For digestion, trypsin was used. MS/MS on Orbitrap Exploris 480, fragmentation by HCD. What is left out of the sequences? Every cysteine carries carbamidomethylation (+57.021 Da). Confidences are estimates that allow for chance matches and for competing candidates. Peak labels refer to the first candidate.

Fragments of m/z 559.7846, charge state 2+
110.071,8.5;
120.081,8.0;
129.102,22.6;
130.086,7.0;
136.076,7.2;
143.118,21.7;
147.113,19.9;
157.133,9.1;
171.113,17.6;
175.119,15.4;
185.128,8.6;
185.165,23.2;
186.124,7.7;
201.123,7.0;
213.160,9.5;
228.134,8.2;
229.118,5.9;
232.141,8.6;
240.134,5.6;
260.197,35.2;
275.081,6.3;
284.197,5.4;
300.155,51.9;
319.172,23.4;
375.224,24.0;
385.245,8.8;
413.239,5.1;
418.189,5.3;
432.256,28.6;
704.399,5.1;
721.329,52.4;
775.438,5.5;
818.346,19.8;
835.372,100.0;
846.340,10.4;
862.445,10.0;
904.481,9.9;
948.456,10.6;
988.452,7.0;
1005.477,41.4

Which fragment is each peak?
* 175.119 = y1 +R
* 232.141 = y2 +G
* 319.172 = y3 +S
* 432.256 = y4 +L
* 721.329 = y6 +CE
* 835.372 = y7 +N
* 418.189 = y7^2
* 948.456 = y8 +I
* 1005.477 = y9 +G
* 171.113 = b2 +LG
* 284.197 = b3 +I
* 818.346 = y7-NH3
* 988.452 = y9-NH3
* 143.118 = a2
* 201.123 = internal LS
* 228.134 = internal IN
* 275.081 = internal NC

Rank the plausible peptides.
LGINCELSGR
Reliability: 0.99
Alternatives: none

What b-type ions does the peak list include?
b2 and b3.

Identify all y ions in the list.
y1, y2, y3, y4, y6, y7, y8 and y9.

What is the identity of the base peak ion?
The ion y7 accounts for m/z 835.372: the last 7 residues (NCELSGR), charge 1+.